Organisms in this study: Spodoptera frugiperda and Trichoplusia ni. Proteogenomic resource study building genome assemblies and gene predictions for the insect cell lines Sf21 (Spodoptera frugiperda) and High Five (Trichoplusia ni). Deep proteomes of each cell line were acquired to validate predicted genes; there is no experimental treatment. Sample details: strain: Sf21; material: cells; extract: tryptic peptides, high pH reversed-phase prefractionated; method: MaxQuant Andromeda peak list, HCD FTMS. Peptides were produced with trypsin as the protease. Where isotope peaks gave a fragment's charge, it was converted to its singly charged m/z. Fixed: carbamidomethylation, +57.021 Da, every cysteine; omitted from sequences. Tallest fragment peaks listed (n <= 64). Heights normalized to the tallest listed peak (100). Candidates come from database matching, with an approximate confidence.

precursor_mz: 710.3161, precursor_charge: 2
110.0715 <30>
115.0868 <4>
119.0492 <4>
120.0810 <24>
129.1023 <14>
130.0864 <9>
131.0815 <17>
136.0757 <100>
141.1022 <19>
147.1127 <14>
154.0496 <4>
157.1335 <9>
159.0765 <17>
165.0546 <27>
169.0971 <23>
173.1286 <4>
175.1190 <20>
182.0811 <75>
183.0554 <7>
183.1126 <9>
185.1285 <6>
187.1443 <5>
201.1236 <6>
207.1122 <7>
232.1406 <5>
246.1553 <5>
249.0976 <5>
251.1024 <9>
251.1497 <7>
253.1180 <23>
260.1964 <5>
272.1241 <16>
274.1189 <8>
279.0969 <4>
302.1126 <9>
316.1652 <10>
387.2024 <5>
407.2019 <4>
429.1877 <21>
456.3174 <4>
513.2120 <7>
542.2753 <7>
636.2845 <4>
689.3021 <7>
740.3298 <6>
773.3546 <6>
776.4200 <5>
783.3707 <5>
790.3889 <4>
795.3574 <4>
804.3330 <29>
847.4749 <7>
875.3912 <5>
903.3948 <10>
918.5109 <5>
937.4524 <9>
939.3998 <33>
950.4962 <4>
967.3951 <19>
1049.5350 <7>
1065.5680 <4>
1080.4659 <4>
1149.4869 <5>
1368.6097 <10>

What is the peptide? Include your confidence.
YQHLM(+15.99)DYLSAY, 99%

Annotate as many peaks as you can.
110.0715 is Imm-H | 131.0815 is SA-CO internal | 136.0757 is Imm-Y | 159.0765 is SA internal | 173.1286 is LS-CO internal | 182.0811 is y1 | 183.1126 is LS-H2O internal | 201.1236 is LS internal | 251.1024 is DY-CO internal | 251.1497 is HL internal | 253.1180 is y2 | 274.1189 is b2-H2O | 279.0969 is DY internal | 429.1877 is b3 | 513.2120 is HLM(+15.99)D internal | 542.2753 is b4 | 689.3021 is b5 | 740.3298 is b6-CH4SO | 804.3330 is b6 | 903.3948 is b7-CH4SO | 939.3998 is a7 | 967.3951 is b7